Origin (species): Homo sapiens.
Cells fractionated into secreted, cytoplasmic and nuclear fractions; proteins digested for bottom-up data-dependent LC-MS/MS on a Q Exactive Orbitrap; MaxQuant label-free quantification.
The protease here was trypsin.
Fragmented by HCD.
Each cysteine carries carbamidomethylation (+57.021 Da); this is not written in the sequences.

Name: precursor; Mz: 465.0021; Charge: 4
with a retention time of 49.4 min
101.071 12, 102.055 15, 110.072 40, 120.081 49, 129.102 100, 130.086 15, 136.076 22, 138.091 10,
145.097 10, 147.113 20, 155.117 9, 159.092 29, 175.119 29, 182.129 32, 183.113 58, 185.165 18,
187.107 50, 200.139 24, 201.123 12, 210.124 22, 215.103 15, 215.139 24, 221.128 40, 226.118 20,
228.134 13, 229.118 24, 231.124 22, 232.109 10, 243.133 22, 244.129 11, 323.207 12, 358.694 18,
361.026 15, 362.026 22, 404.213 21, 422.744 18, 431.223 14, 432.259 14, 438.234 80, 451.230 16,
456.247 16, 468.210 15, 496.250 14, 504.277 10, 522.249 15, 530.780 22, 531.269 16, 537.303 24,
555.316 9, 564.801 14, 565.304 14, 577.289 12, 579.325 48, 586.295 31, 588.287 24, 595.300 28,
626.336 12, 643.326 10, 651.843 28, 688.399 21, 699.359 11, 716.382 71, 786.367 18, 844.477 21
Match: QVIDVLETDKHFREK (99%)
Molecular formula: C82H133N23O26
Calculated monoisotopic mass: 1855.9792 Da
Precursor error: +0.0 ppm
Bonds covered: 10 of 14
Protein: Nucleobindin-2 (NUCB2, P80303)
Precursor neutral mass: 1855.979 Da
Assigned peaks:
m/z 101.071: a1
m/z 102.055: immonium E
m/z 110.072: immonium H
m/z 120.081: immonium F
m/z 129.102: y1-H2O
m/z 130.086: y1-NH3
m/z 147.113: y1
m/z 187.107: int(DV-CO)
m/z 200.139: a2
m/z 201.123: int(ID-CO)
m/z 210.124: b2-H2O
m/z 215.103: int(DV)
m/z 215.139: int(LE-CO)
m/z 228.134: b2
m/z 229.118: int(ID)
m/z 243.133: int(LE)
m/z 244.129: int(DK)
m/z 323.207: b3-H2O
m/z 358.694: y5++
m/z 422.744: y6++
m/z 432.259: y3
m/z 438.234: b4-H2O
m/z 456.247: b4
m/z 530.780: y8++
m/z 537.303: b5-H2O
m/z 555.316: b5
m/z 579.325: y4
m/z 586.295: y9-H2O++
m/z 595.300: y9++
m/z 643.326: y10-NH3++
m/z 651.843: y10++
m/z 699.359: y5-NH3
m/z 716.382: y5
m/z 844.477: y6